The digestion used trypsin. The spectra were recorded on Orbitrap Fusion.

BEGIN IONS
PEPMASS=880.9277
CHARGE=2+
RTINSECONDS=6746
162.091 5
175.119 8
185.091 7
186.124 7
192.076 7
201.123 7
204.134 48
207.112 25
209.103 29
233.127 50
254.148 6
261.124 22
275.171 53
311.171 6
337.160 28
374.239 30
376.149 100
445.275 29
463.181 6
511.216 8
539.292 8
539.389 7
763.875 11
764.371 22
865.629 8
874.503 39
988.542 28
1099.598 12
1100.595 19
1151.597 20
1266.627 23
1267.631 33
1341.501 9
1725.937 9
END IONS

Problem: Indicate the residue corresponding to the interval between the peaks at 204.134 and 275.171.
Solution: A difference of 71.037 is observed; it matches alanine (A), residue mass 71.037.

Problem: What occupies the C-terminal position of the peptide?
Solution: K, that is, lysine.

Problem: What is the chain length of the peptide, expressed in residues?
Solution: 17 residues.

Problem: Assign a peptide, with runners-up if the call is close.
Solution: FSPYDYNGGTTLAVAGK
Confidence: 99%
Other candidates: nothing close

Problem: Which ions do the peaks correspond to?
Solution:
185.09 → internal SP
186.12 → y2-H2O
204.13 → y2
207.11 → a2
233.13 → internal PY-CO
261.12 → internal PY
275.17 → y3
374.24 → y4
376.15 → internal PYD
445.28 → y5
463.18 → internal SPYD
763.88 → y15^2+
874.50 → y10
988.54 → y11
1151.60 → y12
1266.63 → y13
1267.63 → y13 13C

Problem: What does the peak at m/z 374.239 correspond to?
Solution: The annotation at m/z 374.239 is y4, which stands for the last 4 residues (VAGK), charge 1+.

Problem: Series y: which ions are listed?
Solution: y2, y3, y4, y5, y10, y11, y12, y13 and y15.